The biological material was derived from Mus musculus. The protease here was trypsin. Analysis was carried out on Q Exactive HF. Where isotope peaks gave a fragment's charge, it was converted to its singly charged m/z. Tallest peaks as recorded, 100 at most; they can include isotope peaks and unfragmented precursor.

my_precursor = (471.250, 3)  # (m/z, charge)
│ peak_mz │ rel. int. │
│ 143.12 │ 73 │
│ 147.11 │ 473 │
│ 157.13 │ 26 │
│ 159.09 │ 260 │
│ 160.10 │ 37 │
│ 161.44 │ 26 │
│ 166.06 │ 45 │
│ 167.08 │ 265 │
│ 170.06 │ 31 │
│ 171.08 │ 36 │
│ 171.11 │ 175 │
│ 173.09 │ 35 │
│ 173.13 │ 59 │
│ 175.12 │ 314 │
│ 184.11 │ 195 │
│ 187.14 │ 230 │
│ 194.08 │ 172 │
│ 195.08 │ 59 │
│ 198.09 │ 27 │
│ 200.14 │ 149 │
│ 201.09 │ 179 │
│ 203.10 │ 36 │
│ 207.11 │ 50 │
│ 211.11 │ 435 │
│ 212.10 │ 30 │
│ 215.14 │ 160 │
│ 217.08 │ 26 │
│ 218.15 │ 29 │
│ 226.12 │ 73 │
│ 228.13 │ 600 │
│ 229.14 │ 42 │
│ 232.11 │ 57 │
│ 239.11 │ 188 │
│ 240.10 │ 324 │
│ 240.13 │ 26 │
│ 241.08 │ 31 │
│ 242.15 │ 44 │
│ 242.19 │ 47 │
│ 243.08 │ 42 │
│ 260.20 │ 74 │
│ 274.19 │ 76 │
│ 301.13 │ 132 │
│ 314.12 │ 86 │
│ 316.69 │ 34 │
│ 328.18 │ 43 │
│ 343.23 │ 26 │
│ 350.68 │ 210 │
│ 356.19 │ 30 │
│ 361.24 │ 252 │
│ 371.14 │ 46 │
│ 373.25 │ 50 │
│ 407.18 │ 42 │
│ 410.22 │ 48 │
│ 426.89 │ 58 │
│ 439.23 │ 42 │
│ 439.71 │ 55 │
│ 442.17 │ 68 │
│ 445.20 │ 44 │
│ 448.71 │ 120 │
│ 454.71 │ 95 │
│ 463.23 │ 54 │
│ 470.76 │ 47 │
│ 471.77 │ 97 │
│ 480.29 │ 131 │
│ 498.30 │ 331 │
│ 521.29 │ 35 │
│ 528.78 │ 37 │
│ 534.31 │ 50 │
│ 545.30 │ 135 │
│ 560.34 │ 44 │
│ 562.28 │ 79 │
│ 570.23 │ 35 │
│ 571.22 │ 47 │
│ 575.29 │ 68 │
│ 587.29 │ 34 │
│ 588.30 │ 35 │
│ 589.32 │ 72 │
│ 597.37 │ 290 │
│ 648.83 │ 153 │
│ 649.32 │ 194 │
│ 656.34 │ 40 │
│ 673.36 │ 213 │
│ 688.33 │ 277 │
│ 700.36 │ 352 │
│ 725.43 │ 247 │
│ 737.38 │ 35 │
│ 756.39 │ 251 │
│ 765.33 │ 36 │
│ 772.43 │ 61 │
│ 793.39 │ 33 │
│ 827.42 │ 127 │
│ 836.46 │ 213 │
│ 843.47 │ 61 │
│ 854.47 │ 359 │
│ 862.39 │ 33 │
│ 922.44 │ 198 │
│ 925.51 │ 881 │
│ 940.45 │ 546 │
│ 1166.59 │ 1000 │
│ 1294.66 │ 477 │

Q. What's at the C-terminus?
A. It is lysine (K).

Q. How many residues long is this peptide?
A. The peptide is 12 residues long.

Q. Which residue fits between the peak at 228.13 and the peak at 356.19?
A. The distance between the peaks is 128.06, which fits the residue mass of glutamine (Q), 128.06.

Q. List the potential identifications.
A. VQQMAEQVHTLK [99%]

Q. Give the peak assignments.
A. 1166.59: y10-H2O, 925.51: y8, 228.13: b2, 1294.66: y11-H2O, 147.11: y1, 211.11: b2-NH3, 854.47: y7, 498.30: y4, 597.37: y5, 361.24: y3, 725.43: y6, 187.14: int. TL-CO, 836.46: y7-H2O, 239.11: int. HT, 201.09: int. AE, 215.14: int. TL, 200.14: a2, 480.29: y4-H2O, 260.20: y2, 242.19: y2-H2O, 229.14: b2 isotope, 528.78: y9 2+, 173.09: int. AE-CO, 356.19: b3, 343.23: y3-H2O

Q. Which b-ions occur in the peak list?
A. b2 and b3.

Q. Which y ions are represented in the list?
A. y1, y2, y3, y4, y5, y6, y7, y8 and y9.

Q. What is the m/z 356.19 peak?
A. Ion b3 is the peak at m/z 356.19: the first 3 residues (VQQ), charge 1+.

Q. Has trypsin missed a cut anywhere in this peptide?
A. The peptide contains none.